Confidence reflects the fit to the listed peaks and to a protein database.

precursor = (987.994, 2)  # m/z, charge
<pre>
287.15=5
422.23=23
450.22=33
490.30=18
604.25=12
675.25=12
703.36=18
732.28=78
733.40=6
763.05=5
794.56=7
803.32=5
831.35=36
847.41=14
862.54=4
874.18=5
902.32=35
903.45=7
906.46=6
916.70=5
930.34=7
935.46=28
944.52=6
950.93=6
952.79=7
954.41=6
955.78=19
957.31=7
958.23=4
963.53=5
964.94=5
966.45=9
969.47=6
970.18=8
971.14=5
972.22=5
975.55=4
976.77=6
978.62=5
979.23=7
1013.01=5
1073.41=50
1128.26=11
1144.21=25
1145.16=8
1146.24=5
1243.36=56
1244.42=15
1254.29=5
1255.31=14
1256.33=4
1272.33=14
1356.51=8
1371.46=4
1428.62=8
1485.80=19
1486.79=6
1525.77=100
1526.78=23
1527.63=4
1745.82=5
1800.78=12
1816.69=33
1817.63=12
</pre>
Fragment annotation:
y3 +WER	490.30
y5 +LE	732.28
y6 +D	847.41
y8 +PE	1073.41
y9 +A	1144.21
y10 +Q	1272.33
y11 +V	1371.46
y12 +G	1428.62
y13 +P	1525.77
b2 +[+229.1629]-GY	450.22
b4 +PG	604.25
b5 +V	703.36
b6 +Q	831.35
b7 +A	902.32
b9 +PE	1128.26
b10 +D	1243.36
b11 +L	1356.51
b12 +E	1485.80
b14 +WE	1800.78
a2	422.23
a5	675.25
a6	803.32
y5 iso1	733.40
b7 iso1	903.45
y9 iso1	1145.16
b10 iso1	1244.42
b12 iso1	1486.79
y13 iso1	1526.78
Proposed sequence: [+229.1629]-GYPGVQAPEDLEWER
Estimated probability: 99%
Modifications: a TMT 6/10/11-plex tag on the N-terminus
Chemical formula: C86[13C]4H132N21[15N]O28
Intensity explained: 70%
Backbone bonds with an ion: 11 of 14
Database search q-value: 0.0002
Precursor neutral mass: 1973.973 Da

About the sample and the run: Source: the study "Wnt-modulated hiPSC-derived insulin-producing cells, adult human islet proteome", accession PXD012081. The material is from Homo sapiens. Recorded for this sample: run type: fraction series; material: hiPSC-derived pancreatic endocrine cells and adult pancreatic islets (mixed in TMT pool); extract: basic pH reversed-phase peptide fraction. The proteins were cleaved with trypsin. Instrument: Orbitrap Fusion; fragmentation: CID. Expect fragment mass errors of up to 0.5 m/z.